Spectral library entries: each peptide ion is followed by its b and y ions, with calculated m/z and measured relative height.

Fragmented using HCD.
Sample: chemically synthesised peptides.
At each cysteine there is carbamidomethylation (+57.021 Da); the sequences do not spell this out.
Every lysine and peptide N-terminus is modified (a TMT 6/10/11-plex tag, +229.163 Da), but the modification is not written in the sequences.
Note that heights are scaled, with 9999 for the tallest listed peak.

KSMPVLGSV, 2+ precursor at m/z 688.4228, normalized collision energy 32
118.086: 300 = y1
205.118: 1100 = y2
262.140: 400 = y3
375.224: 500 = y4
451.780: 1100 = b4 2+
501.315: 9999 = b5 2+
557.857: 8598 = b6 2+
571.345: 800 = y6
586.367: 5497 = b7 2+
629.883: 4399 = b8 2+
674.460: 500 = b2
805.501: 1200 = b3
1001.622: 900 = b5
1114.706: 300 = b6
1171.727: 200 = b7

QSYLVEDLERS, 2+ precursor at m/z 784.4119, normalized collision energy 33
262.151: 3100 = y2
358.229: 4799 = b1
391.194: 400 = y3
445.261: 1600 = b2
504.278: 9999 = y4
608.324: 3300 = b3
619.305: 2099 = y5
721.408: 5600 = b4
731.891: 4199 = b10 2+
748.347: 600 = y6
820.477: 3601 = b5
847.416: 1300 = y7
949.519: 2500 = b6
960.500: 1700 = y8
1064.546: 9398 = b7
1123.563: 1899 = y9
1177.630: 600 = b8
1210.595: 4099 = y10
1306.673: 1600 = b9

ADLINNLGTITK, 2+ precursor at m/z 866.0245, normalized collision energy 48
301.207: 1200 = b1
376.276: 1200 = y1
416.234: 9999 = b2
477.323: 1200 = y2
529.318: 2800 = b3
590.407: 300 = y3
642.402: 1000 = b4
691.455: 100 = y4
748.477: 400 = y5
756.445: 800 = b5
861.561: 100 = y6
870.488: 700 = b6
983.572: 100 = b7

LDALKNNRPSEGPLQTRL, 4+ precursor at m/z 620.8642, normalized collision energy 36
458.281: 6664 = b2
461.954: 6664 = b8 3+
500.334: 5000 = b5 2+
529.318: 3332 = b3
557.355: 3332 = b6 2+
566.330: 5000 = b11 3+
585.337: 6664 = b12 3+
614.377: 5000 = b7 2+
617.688: 1666 = b13 3+
655.383: 5000 = b14 3+
675.059: 9999 = y16 3+
698.069: 5000 = b15 3+
713.401: 1666 = y17 3+
727.446: 1666 = y6
731.751: 1666 = b16 3+
784.468: 5000 = y7
1097.595: 5000 = y10

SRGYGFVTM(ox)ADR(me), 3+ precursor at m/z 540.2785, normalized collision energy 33
189.135: 9999 = y1
237.155: 1100 = b2 2+
265.666: 500 = b3 2+
304.162: 300 = y2
312.145: 700 = y5 2+
347.198: 300 = b4 2+
375.199: 1700 = y3
375.708: 700 = b5 2+
449.243: 2099 = b6 2+
498.777: 2199 = b7 2+
549.301: 2099 = b8 2+
622.818: 1100 = b9 2+
623.282: 2800 = y5
658.337: 1999 = b10 2+
715.850: 5400 = b11 2+
722.350: 700 = y6
897.478: 500 = b6
996.546: 500 = b7

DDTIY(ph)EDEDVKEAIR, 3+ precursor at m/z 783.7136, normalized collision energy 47
175.119: 9301 = y1
288.203: 1000 = y2
345.197: 5000 = b1
359.240: 3999 = y3
423.274: 400 = y5 2+
460.224: 9999 = b2
472.808: 2199 = y6 2+
488.283: 1200 = y4
530.322: 500 = y7 2+
561.272: 6401 = b3
594.843: 700 = y8 2+
674.356: 3200 = b4
845.541: 200 = y5
917.385: 400 = b5
944.609: 700 = y6
945.458: 200 = y13 2+
1046.428: 200 = b6
1059.636: 200 = y7
1161.455: 400 = b7
1188.679: 200 = y8
1303.706: 200 = y9
1405.525: 200 = b9
1432.748: 100 = y10

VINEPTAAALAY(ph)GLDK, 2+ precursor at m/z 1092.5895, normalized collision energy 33
329.239: 5800 = b1
376.276: 9999 = y1
442.323: 3899 = b2
491.303: 1899 = y2
556.366: 2900 = b3
604.387: 500 = y3
661.408: 1999 = y4
685.408: 8100 = b4
750.389: 300 = y12 2+
782.461: 300 = b5
883.509: 800 = b6
904.438: 1300 = y5
954.546: 1300 = b7
975.475: 1700 = y6
1025.583: 1700 = b8
1088.559: 1500 = y7
1096.620: 1500 = b9
1159.596: 1300 = y8
1209.704: 1000 = b10
1230.633: 1000 = y9
1280.741: 700 = b11
1301.670: 500 = y10
1402.718: 300 = y11
1499.771: 2500 = y12
1523.771: 400 = b12
1628.813: 100 = y13
1693.876: 100 = b14
1742.856: 500 = y14
1808.903: 600 = b15
1855.940: 300 = y15

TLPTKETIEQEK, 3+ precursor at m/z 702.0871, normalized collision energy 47
331.218: 9999 = b1
376.276: 4199 = y1
444.302: 4299 = b2
500.334: 200 = b5 2+
505.318: 1600 = y2
564.855: 1000 = b6 2+
615.379: 1000 = b7 2+
633.377: 1800 = y3
642.402: 300 = b4
671.921: 200 = b8 2+
736.442: 200 = b9 2+
762.419: 1800 = y4
800.472: 200 = b10 2+
830.980: 300 = y10 2+
875.504: 700 = y5
976.551: 700 = y6
1105.594: 400 = y7
1128.703: 200 = b6

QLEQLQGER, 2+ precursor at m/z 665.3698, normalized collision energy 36
175.119: 8900 = y1
304.162: 500 = y2
358.229: 8300 = b1
361.183: 1700 = y3
471.313: 4099 = b2
489.242: 1400 = y4
600.355: 7299 = b3
602.326: 1600 = y5
728.414: 9999 = b4
730.384: 4299 = y6
841.498: 4799 = b5
859.427: 3200 = y7
969.557: 2700 = b6
972.511: 6401 = y8
1026.578: 1300 = b7
1155.621: 3100 = b8

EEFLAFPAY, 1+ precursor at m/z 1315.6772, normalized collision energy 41
253.118: 100 = y2
350.171: 200 = y3
359.213: 3200 = b1
488.255: 9999 = b2
635.324: 7797 = b3
748.408: 3000 = b4
819.445: 800 = b5

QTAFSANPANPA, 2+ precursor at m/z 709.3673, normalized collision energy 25
187.108: 9999 = y2
301.151: 1700 = y3
469.241: 1100 = y5
530.314: 200 = b3
677.382: 1400 = b4
764.414: 600 = b5
835.451: 1300 = b6
949.494: 6000 = b7
1117.584: 1800 = b9
1231.627: 3701 = b10

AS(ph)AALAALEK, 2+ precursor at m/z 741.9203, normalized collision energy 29
301.207: 5400 = b1
376.276: 8900 = y1
468.206: 5898 = b2
505.318: 5000 = y2
539.243: 1999 = b3
610.280: 6699 = b4
618.402: 5000 = y3
689.440: 7797 = y4
723.364: 7402 = b5
760.477: 9999 = y5
794.401: 3999 = b6
865.438: 3000 = b7
873.561: 7001 = y6
944.598: 4799 = y7
978.522: 1400 = b8
1015.635: 7997 = y8
1107.565: 1700 = b9
1182.633: 700 = y9